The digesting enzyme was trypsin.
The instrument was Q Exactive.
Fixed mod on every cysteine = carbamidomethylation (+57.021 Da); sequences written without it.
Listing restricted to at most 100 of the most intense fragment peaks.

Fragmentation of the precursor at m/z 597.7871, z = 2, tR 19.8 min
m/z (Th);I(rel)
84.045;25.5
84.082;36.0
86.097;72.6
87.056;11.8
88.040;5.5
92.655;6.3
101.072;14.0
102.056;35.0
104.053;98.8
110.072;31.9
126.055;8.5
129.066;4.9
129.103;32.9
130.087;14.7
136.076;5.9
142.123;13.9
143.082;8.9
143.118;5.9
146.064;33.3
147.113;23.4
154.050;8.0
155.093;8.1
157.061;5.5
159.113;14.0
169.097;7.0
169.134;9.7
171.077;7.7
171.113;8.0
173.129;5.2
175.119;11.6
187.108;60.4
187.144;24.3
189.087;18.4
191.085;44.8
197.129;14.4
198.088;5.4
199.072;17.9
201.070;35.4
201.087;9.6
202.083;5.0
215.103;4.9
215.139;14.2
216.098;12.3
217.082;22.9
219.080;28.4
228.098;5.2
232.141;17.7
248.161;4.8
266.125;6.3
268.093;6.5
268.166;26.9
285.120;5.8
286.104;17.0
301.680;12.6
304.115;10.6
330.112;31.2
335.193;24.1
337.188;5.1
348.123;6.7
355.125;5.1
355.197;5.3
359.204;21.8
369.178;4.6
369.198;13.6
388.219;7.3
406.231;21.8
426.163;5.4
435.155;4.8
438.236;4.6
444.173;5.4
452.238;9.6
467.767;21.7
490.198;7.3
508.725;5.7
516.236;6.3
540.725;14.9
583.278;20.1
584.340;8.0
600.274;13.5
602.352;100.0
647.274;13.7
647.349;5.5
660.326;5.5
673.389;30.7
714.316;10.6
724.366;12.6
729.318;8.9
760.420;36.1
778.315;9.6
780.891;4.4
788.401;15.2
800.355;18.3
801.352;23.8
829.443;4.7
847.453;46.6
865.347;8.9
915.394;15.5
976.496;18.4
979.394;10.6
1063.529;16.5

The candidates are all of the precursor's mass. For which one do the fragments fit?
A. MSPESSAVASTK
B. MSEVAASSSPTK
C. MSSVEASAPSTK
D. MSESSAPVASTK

Result: D, MSESSAPVASTK.

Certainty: 0.99
Peak annotations: y1 147.113, y2 248.161, y3 335.193, y4 406.231, y6 602.352, y6++ 301.680, y7 673.389, y8 760.420, y9 847.453, y10 976.496, y11 1063.529, b2 219.080, b3 348.123, b4 435.155, y1-H2O 129.103, y1-NH3 130.087, y4-H2O 388.219, y6-H2O 584.340, y9-H2O 829.443, b2-H2O 201.070, b3-H2O 330.112, a2 191.085, int. APV 268.166, int. SES-H2O 286.104, int. SES 304.115, int. SAPV 355.197, imm(E-H2O) 84.045, imm(K-NH3) 84.082, imm(E) 102.056, imm(M) 104.053